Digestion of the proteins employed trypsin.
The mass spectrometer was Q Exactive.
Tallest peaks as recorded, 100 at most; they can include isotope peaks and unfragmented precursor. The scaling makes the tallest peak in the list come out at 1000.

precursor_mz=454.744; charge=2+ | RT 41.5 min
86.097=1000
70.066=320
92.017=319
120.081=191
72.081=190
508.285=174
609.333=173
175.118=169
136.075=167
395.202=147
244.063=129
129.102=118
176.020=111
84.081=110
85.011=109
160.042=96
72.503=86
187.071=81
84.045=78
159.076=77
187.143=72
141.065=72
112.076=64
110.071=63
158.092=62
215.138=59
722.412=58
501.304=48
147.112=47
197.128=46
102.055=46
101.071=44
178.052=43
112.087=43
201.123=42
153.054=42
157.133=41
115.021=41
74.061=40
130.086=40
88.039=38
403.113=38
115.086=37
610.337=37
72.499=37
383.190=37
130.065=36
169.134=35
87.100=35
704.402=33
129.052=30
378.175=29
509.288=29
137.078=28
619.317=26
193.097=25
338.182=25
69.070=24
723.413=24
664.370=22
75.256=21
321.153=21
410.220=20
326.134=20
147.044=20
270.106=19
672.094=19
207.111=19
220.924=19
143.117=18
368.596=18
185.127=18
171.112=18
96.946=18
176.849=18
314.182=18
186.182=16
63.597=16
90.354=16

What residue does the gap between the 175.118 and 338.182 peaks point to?
The spacing comes out at 163.064. That corresponds to tyrosine (Y), residue mass 163.063.

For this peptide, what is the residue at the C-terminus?
It is arginine (R).

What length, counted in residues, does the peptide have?
Peptide length = 8 residues.

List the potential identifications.
ADLTLGYR (99%)

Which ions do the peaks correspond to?
74.061 Imm-T
86.097 Imm-L/I
87.100 Imm-L/I iso1
88.039 Imm-D
112.087 Imm-R-NH3
136.075 Imm-Y
137.078 Imm-Y iso1
158.092 y1-NH3
159.076 a2
175.118 y1
187.071 b2
321.153 y2-NH3
338.182 y2
378.175 y3-NH3
383.190 b4-H2O
395.202 y3
410.220 y7-H2O++
508.285 y4
509.288 y4 iso1
609.333 y5
610.337 y5 iso1
704.402 y6-H2O
722.412 y6
723.413 y6 iso1

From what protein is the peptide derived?
Cobyrinate a,c-diamide synthase (cbiA, A0A0K2GBA6), residues 367 to 374.

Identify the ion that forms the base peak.
Peak at m/z 86.097, assigned Imm-L/I: the immonium ion of leucine or isoleucine.

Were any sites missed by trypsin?
None.

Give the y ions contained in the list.
y1, y2, y3, y4, y5 and y6.